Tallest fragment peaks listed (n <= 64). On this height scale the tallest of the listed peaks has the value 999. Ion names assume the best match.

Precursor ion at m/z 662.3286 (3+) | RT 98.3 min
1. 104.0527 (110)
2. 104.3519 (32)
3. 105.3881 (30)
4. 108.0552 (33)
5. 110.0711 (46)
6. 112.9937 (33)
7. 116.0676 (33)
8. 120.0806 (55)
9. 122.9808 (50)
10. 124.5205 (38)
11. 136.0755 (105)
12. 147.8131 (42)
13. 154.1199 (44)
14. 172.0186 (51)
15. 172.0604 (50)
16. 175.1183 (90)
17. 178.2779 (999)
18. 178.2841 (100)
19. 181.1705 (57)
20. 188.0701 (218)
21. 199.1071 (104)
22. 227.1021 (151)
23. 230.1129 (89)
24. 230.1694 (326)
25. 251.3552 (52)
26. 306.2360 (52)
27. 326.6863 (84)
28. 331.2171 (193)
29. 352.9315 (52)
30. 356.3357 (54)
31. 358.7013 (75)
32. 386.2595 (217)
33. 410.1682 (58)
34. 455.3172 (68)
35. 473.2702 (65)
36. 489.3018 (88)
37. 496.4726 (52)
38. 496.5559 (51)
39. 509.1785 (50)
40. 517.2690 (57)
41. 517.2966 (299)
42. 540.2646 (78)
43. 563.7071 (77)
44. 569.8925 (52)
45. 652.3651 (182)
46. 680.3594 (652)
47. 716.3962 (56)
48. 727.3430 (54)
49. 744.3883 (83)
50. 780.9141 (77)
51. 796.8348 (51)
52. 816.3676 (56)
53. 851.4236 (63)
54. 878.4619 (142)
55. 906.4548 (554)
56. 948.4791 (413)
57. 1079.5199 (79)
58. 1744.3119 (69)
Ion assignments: y4 851.4236, y5 +P 948.4791, y6 +M 1079.5199, y6²⁺ 540.2646, b1 +[+229.1629]-T 331.2171, b2 +W 517.2966, b3 +Y 680.3594, b5 +PE 906.4548, a2 489.3018, a3 652.3651, a5 878.4619, int(PK[+229.1629]C[+57.0215]E) 744.3883, imm M 104.0527, imm Y 136.0755, tag ion 230.1694
Leading candidate: [+229.1629]-TWYPEMPK[+229.1629]C[+57.0215]EW - confident, 99%
Elemental formula: C87[13C]8H135N17[15N]2O23S2 | Error: +0.6 ppm | Backbone bonds with an ion: 6 of 10 | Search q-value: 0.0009 | Protein: Complement component 4 binding protein alpha (LOC100855476, A0A8C0YYV5) | Precursor neutral mass: 1983.964 Da | Cleavage: one end was not made by the enzyme | Order not fixed by the main ion series: P4-E5, K8-W11

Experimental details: The study covers Canis lupus familiaris and Angiostrongylus vasorum. Sample conditions: material: plasma (citrate); health: healthy; tmt channels: Angiostrongylus vasorum ESP-treated and PBS control, 5 dogs each; extract: post-polymer N-terminal peptides (TAILS). For digestion, trypsin was used. The measurements used Orbitrap Fusion Lumos as the mass spectrometer and HCD for fragmentation.